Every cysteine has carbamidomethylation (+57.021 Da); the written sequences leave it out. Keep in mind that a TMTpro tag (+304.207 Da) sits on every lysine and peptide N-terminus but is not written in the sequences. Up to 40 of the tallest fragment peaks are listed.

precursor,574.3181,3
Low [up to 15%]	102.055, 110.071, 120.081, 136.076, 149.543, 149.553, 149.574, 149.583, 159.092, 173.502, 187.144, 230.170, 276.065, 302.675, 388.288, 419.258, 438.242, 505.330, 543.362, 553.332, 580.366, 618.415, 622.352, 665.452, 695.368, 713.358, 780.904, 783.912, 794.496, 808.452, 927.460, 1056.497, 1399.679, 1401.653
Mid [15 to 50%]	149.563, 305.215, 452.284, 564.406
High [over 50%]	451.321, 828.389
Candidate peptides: {"FTCDVETLK": "confident, 99%"}
PTMs: only the fixed ones
Molecular formula: C64[13C]14H127N13[15N]4O23S
Monoisotopic mass: 1719.9363 Da
Error: -2.2 ppm
Protein match: Spermatogenesis-associated serine-rich protein 2 (Spats2, Q8K1N4)
Species: Mus musculus
Observed mass: 1719.932 Da
Order taken from the database: none
Fragment matches: y1 (451.321), y2 (564.406), y3 (665.452), y4 (794.496), b1 (452.284), b2 (553.332), b3 (713.358), b4 (828.389), b5 (927.460), b6 (1056.497), int CD (276.065), Imm-E (102.055), Imm-F (120.081), tag ion (305.215)

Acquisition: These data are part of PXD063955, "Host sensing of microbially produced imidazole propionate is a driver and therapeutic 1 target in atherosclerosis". This sample is of Mus musculus origin. Enzyme: trypsin. Mass spectrometer Orbitrap Fusion, fragmentation HCD.